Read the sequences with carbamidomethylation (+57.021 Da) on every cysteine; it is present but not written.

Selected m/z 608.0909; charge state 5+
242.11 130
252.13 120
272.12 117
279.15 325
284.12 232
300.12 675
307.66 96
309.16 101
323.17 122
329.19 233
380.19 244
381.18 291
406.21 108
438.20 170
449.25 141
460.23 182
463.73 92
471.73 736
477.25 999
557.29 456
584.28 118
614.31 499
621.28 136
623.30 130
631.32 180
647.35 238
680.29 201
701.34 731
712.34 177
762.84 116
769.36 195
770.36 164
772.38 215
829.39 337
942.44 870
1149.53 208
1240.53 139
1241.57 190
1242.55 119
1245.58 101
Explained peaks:
| m/z | ion |
|---|---|
| 242.11 | P[Oxidation]GA internal |
| 252.13 | PGP internal |
| 279.15 | y(5)^2 |
| 284.12 | PGE internal |
| 300.12 | GEP[Oxidation] internal |
| 307.66 | y(6)^2 |
| 309.16 | GPPG internal |
| 323.17 | PPGA internal |
| 329.19 | y(3) |
| 380.19 | PGPQ internal |
| 381.18 | PPGE internal |
| 406.21 | PGPPG internal |
| 460.23 | y(4) |
| 471.73 | y(10)^2 |
| 477.25 | PGPPGA internal |
| 557.29 | y(5) |
| 584.28 | PGPQGF internal |
| 614.31 | y(6) |
| 621.28 | y(13)^2 |
| 647.35 | b(8) |
| 701.34 | y(7) |
| 762.84 | y(16)^2 |
| 772.38 | y(8) |
| 829.39 | y(9) |
| 942.44 | y(10) |
Proposed sequence: GLPGPPGAPGPQGFQGPPGEP[Oxidation]GEP[Oxidation]GASGPMGPR
P(correct): 35%

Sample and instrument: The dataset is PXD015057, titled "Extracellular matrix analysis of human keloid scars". The origin of the sample is Homo sapiens. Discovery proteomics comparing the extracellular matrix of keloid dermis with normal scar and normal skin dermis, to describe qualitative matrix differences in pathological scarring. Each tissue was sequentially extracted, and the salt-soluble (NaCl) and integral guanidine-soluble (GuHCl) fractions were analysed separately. Sample conditions: material: dermis (de-epithelialized skin); extract: 4 M guanidine hydrochloride (integral ECM fraction). The protease here was trypsin. Measurements were performed with Q Exactive as the instrument.